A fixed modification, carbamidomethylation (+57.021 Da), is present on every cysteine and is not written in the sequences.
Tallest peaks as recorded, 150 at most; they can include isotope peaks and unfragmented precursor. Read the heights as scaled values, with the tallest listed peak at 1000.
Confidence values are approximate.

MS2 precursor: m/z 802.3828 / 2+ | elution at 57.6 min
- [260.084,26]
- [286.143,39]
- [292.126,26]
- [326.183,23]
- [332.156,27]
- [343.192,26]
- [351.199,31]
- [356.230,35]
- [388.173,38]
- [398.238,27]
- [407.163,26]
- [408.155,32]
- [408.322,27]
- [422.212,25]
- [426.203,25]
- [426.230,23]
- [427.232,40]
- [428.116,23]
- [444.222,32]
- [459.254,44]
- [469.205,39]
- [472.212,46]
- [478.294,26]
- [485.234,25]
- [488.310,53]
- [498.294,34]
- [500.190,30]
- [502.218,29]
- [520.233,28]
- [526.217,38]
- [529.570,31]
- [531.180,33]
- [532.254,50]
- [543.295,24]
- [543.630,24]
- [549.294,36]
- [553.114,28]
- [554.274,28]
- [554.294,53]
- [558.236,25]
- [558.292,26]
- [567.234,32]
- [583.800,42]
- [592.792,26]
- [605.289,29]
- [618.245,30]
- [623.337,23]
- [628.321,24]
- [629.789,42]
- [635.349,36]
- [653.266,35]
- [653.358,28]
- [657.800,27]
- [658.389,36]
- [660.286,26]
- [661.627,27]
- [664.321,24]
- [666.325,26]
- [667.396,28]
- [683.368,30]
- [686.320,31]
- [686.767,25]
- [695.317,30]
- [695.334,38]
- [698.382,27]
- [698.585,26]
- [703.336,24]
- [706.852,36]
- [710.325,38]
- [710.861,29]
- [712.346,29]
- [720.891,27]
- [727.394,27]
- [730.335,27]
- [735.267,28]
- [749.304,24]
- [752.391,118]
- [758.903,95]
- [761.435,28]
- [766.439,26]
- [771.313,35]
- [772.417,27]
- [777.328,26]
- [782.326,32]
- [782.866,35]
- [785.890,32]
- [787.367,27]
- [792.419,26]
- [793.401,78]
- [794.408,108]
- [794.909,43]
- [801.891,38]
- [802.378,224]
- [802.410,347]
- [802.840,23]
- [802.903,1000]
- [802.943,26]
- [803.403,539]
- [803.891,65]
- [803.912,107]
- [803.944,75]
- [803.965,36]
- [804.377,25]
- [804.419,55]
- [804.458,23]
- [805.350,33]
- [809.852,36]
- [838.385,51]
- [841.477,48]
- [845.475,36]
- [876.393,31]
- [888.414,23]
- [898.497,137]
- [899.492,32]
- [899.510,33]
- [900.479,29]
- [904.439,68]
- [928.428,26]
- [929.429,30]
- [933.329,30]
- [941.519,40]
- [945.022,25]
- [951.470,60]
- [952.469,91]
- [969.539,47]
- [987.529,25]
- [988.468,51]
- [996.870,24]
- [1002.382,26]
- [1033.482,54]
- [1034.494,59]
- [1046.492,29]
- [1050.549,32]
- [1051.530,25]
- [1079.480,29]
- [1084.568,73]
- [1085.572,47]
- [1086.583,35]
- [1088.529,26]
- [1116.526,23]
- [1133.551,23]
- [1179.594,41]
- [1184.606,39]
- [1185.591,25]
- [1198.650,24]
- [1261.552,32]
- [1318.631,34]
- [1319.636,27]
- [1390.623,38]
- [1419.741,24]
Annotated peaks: [(904.44, "y7"), (1033.48, "y8 +E"), (1318.63, "y10 +WV"), (703.34, "y11++ +S"), (286.14, "b3 +PTS"), (472.21, "b4 +W"), (787.37, "b7 +VES"), (444.22, "y7-NH3++"), (802.38, "parent++"), (1034.49, "y8 M+1"), (1319.64, "y10 M+1")]
Match: PTSWVESWNEQIK
Confidence in the match: 30%
Alternatives: anything else - 70%
Neutral mass: 1602.751 Da

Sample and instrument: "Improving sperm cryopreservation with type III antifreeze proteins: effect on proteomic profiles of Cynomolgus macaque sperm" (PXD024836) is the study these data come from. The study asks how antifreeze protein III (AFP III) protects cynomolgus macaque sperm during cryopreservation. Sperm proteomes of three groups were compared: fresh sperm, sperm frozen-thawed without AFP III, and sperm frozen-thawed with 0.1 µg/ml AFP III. Recorded for this sample: organism: Macaca fascicularis; material: sperm. Cleavage enzyme: trypsin. The peptides were measured on timsTOF Pro.